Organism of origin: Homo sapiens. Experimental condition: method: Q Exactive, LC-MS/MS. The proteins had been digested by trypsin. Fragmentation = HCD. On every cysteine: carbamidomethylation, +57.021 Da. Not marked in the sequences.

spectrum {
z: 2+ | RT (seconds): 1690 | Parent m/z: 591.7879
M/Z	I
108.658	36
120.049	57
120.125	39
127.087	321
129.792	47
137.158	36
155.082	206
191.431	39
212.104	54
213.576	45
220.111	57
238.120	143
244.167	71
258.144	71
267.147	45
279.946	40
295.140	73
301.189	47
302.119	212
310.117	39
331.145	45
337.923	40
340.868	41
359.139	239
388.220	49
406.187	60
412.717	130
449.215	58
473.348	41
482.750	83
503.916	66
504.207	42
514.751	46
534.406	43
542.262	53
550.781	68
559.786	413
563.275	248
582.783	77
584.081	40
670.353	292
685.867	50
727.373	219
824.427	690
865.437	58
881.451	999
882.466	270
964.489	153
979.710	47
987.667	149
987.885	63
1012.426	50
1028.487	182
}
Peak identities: y2 (244.17), y3 (301.19), y4 (388.22), y7 (670.35), y8 (727.37), y9 (824.43), y9++ (412.72), y10 (881.45), y11 (1028.49), y11++ (514.75), y12++ (563.28), b2 (155.08), b3 (302.12), b4 (359.14), y11-CH4SO (964.49), y11-CH4SO++ (482.75), b3-CH4SO (238.12), b4-CH4SO (295.14), b6-CH4SO (449.22), a2 (127.09), a4 (331.15), prec-CH4SO++ (559.79), prec-H2O++ (582.78), internal GPG (212.10)
Call: GPM[+15.9949]GPGPGQSGPK
Est. probability: 99%
Runners-up: none
Theoretical neutral mass: 1181.5499 Da
Precursor mass error: +9.6 ppm
Explained intensity: 74%
Backbone bonds with an ion: 9 of 12
Taxon: Homo sapiens
Measured neutral mass: 1181.561 Da
Order not shown by the fragments: P7-Q9, P12-K13